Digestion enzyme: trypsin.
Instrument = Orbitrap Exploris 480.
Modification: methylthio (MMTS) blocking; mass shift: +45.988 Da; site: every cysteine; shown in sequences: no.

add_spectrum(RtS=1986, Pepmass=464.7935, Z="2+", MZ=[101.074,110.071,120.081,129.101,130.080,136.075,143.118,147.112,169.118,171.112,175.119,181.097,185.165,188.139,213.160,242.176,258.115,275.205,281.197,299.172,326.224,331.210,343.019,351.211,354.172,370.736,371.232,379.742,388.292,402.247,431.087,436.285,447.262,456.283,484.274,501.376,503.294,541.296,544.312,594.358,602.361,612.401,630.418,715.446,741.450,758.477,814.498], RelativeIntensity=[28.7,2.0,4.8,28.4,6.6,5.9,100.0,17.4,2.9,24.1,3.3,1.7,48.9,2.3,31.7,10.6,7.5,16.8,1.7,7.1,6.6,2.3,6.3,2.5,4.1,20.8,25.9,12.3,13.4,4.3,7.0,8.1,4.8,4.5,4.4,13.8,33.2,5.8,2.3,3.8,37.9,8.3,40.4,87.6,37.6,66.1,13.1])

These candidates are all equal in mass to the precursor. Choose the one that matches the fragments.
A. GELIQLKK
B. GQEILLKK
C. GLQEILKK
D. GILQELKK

Candidate C. How many b and y ions does each candidate match? 5 for A, 6 for B, 11 for C and 8 for D.

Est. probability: 99%
Peak assignments: 129.101 (y1-H2O), 143.118 (a2), 147.112 (y1), 171.112 (b2), 275.205 (y2), 299.172 (b3), 370.736 (y6-H2O++), 371.232 (y6-NH3++), 379.742 (y6++), 388.292 (y3), 436.285 (y7++), 456.283 (precursor-NH3++), 484.274 (LQEI internal), 501.376 (y4), 541.296 (b5), 612.401 (y5-H2O), 630.418 (y5), 741.450 (y6-NH3), 758.477 (y6)